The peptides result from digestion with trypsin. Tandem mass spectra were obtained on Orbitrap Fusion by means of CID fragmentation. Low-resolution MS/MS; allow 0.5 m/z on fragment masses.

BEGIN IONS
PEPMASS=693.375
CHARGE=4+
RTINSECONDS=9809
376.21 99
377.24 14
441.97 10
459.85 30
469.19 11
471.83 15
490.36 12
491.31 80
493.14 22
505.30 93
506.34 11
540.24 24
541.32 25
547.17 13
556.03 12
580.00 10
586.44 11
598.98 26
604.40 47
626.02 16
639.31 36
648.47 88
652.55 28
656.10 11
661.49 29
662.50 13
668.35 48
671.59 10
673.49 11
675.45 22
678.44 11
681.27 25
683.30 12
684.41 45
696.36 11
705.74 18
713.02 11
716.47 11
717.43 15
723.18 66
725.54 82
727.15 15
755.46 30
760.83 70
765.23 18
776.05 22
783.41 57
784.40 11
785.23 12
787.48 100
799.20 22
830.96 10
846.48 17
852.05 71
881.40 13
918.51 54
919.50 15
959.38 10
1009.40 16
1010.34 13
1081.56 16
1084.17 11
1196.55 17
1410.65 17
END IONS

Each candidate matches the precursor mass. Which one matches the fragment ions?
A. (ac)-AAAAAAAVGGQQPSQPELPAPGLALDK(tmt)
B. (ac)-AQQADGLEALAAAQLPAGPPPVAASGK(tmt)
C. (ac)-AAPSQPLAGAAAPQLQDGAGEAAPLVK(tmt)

Choose A, (ac)-AAAAAAAVGGQQPSQPELPAPGLALDK(tmt).

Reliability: very strong
Ion assignments: y(1) 376.21, y(2) 491.31, y(3) 604.40, y(4) 675.45, y(7)(2+) 471.83, y(9)(2+) 556.03, y(12)(2+) 725.54, b(6) 469.19, b(7) 540.24, b(8) 639.31, b(9) 696.36, b(11) 881.40, b(12)(2+) 505.30, b(15)(2+) 661.49, b(18)(2+) 830.96, b(24)(2+) 1084.17, a(9) 668.35, b(12) or y(17)(2+) 1009.40, y(1) M+1 377.24